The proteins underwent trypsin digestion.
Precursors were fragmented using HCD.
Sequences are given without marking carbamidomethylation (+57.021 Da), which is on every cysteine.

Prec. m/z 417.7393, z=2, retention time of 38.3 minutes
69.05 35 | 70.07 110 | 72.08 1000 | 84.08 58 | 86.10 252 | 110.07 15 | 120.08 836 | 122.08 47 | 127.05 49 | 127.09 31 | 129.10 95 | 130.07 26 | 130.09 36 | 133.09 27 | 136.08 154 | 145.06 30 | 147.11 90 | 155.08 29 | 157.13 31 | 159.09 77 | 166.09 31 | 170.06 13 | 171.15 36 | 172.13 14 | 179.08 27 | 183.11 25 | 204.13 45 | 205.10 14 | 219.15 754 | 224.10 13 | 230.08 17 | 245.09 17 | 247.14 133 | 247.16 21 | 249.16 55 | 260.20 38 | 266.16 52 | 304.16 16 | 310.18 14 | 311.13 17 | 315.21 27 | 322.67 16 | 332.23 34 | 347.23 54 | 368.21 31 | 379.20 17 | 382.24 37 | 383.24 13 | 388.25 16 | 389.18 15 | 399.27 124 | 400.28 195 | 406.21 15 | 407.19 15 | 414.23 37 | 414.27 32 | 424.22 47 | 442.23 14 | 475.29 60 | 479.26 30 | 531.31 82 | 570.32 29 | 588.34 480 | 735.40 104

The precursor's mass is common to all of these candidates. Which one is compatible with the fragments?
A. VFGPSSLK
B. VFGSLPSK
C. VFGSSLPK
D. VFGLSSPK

A.

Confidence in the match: 0.99
What each peak is:
ion	m/z
y1	147.11
y2	260.20
y3	347.23
y5	531.31
y5++	266.16
y6	588.34
y7	735.40
y7++	368.21
b2	247.14
b3	304.16
y1-H2O	129.10
y1-NH3	130.09
y6-H2O	570.32
a2	219.15
int(GP-CO)	127.09
int(GP)	155.08
int(FG)	205.10
int(FGPS)	389.18
immonium P	70.07
immonium V	72.08
immonium K-NH3	84.08
immonium L/I	86.10
immonium F	120.08